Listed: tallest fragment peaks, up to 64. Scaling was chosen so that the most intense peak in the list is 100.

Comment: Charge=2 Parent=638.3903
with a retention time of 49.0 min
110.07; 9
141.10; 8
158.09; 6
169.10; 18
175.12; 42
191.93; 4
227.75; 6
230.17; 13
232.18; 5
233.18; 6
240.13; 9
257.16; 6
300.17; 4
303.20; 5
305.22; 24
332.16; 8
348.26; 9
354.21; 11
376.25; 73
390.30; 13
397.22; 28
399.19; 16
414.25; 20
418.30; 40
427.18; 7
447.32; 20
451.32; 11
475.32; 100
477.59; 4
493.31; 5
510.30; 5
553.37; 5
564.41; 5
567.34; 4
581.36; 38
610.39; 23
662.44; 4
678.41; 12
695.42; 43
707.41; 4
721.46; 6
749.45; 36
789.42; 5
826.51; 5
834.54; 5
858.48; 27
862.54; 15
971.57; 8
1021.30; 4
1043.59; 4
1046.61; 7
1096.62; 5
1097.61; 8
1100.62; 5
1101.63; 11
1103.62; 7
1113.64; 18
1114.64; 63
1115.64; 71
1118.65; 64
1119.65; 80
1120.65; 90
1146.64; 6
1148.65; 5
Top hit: (tmtpro)-LYPAIPAAR [very high]
Calculated mass: 1274.7671 Da
Intensity explained: 32%
Cleavages seen: 6 of 8
Source protein: DNA (cytosine-5)-methyltransferase 3B (DNMT3B, Q9UBC3)
Protein's organism: Homo sapiens
Precursor neutral mass: 1274.766 Da
Residues whose order the peaks leave open: P6-A8
Annotation:
175.12,y1
414.25,y4
695.42,y7
858.48,y8
418.30,b1
581.36,b2
678.41,b3
749.45,b4
862.54,b5
158.09,y1-NH3
300.17,y3-NH3
397.22,y4-NH3
510.30,y5-NH3
390.30,a1
553.37,a2
721.46,a4
834.54,a5
240.13,internal PAA
332.16,internal YPA
305.22,whole tag

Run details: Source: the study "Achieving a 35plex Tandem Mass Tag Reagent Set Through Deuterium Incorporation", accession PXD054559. The sample analysed here came from Homo sapiens. The sample: material: cells. Digestion was done with trypsin. MS/MS fragmentation: HCD.